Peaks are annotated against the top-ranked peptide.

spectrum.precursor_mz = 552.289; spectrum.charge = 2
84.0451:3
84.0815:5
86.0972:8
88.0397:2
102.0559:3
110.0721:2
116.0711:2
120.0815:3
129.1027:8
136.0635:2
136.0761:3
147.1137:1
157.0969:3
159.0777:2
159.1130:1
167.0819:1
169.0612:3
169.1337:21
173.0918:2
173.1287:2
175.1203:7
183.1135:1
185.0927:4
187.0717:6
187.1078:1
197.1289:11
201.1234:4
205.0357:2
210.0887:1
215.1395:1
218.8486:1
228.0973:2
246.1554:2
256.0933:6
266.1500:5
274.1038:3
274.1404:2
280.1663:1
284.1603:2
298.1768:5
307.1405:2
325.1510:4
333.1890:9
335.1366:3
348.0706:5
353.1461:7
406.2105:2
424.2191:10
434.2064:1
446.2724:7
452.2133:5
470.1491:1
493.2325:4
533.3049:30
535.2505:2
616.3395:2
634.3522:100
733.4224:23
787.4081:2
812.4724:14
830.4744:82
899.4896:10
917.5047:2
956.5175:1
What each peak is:
175.1203 y1 +R
246.1554 y2 +A
333.1890 y3 +S
446.2724 y4 +I
533.3049 y5 +S
634.3522 y6 +T
733.4224 y7 +V
830.4744 y8 +P
917.5047 y9 +S
187.0717 b2 +EG
274.1038 b3 +S
616.3395 y6-H2O
899.4896 y9-H2O
956.5175 y10-H2O
169.0612 b2-H2O
256.0933 b3-H2O
353.1461 b4-H2O
452.2133 b5-H2O
102.0559 a1
159.0777 a2
157.0969 int(SP-CO)
167.0819 int(SP-H2O)
169.1337 int(PV-CO)
173.1287 int(VT-CO)
183.1135 int(VT-H2O)
185.0927 int(SP)
197.1289 int(PV)
201.1234 int(VT)
266.1500 int(SPV-H2O)
280.1663 int(PVT-H2O)
284.1603 int(SPV)
298.1768 int(PVT)
84.0451 imm. E-H2O
86.0972 imm. L/I
Candidate peptides:
  EGSPVTSISAR (prob. 0.99)
Bond coverage: 9 of 10
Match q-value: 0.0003
Order not fixed by the main ion series: E1-G2

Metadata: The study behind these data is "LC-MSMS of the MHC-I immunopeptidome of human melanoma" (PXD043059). Material from Homo sapiens was analysed. Sample conditions: extract: MHC class I immunoprecipitated peptides. These are peptides measured without any protease digest. The data come from orbitrap.